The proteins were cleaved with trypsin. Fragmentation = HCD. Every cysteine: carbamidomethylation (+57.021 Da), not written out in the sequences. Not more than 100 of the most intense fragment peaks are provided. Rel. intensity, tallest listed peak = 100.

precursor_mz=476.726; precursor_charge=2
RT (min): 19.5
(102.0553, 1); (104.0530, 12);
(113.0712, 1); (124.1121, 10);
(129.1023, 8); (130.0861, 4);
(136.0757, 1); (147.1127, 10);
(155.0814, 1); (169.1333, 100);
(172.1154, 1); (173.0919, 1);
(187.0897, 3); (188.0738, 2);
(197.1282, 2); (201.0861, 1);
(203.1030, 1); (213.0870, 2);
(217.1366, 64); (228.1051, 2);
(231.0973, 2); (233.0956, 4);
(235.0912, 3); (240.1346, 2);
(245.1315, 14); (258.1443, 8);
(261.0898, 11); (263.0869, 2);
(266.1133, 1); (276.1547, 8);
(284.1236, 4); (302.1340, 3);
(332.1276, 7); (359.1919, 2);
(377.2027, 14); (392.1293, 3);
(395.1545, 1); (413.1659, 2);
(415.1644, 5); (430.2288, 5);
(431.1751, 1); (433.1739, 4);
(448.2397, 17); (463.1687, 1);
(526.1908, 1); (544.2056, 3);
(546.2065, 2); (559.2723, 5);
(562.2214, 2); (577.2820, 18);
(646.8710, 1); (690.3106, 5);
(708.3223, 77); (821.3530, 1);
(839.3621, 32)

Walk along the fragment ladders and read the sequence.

The precursor appears at m/z 476.726 with charge 2+; its neutral mass is 951.437 Da.

In the y series, reading runs from the C-terminus and begins at water plus a proton (19.018):
y1 147.1127: +128.0949 = K
y2 276.1547: +129.0420 = E
y3 377.2027: +101.0480 = T
y4 448.2397: +71.0370 = A
y5 577.2820: +129.0423 = E
y6 708.3223: +131.0403 = M
y7 839.3621: +131.0398 = M
Taking the last y ion from MH+ leaves 113.08 = L/I

The matched sequence, LMMEATEK, has a theoretical mass of 951.441 Da. Caveat: nothing in these steps tells L from I.

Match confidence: secure, 99%
Fragment assignments: 102.0553: immonium E, 104.0530: immonium M, 129.1023: y1-H2O, 130.0861: y1-NH3, 147.1127: y1, 155.0814: internal AT-H2O, 173.0919: internal AT, 201.0861: internal EA, 203.1030: internal TE-CO, 213.0870: internal TE-H2O, 217.1366: a2, 231.0973: internal TE, 233.0956: internal ME-CO, 235.0912: internal MM-CO, 245.1315: b2, 258.1443: y2-H2O, 261.0898: internal ME, 263.0869: internal MM, 276.1547: y2, 284.1236: internal EAT-H2O, 302.1340: internal EAT, 332.1276: internal MEA, 359.1919: y3-H2O, 377.2027: y3, 392.1293: internal MME, 430.2288: y4-H2O, 431.1751: internal EATE, 433.1739: internal MEAT, 448.2397: y4, 463.1687: internal MMEA, 559.2723: y5-H2O, 577.2820: y5, 690.3106: y6-H2O, 708.3223: y6, 821.3530: y7-H2O, 839.3621: y7